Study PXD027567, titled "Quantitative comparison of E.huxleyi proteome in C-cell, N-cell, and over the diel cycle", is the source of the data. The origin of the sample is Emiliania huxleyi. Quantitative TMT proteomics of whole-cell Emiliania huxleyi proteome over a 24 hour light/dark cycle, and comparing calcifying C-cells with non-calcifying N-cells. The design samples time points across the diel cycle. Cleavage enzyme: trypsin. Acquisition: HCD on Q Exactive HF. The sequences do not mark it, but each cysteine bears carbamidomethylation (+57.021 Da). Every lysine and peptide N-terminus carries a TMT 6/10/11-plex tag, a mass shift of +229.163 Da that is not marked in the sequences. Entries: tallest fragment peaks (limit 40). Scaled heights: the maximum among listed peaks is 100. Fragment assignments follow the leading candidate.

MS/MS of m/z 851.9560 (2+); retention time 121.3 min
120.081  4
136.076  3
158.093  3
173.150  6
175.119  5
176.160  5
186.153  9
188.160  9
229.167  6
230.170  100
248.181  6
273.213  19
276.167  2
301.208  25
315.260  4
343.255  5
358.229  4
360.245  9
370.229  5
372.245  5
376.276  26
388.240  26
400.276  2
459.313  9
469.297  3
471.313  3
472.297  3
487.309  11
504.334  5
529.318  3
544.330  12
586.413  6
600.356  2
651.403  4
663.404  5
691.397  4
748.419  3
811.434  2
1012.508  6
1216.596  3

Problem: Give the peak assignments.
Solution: imm F (120.081), tag ion (230.170), a1 (273.213), b1 (301.208), a2 (360.245), b2-H2O (370.229), y1 (376.276), b2 (388.240), a3 (459.313), b3-H2O (469.297), b3 (487.309), y2 (504.334), b4 (544.330), y3 (651.403), a5 (663.404), b5 (691.397), b6 (748.419), y4 (811.434), y7 (1012.508), y9 (1216.596)

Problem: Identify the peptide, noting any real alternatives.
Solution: ASVGFGGSCFQK
Assignment confidence: almost certain

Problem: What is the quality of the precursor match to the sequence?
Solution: Compared with the calculated m/z (851.9530), the error amounts to +3.5 ppm.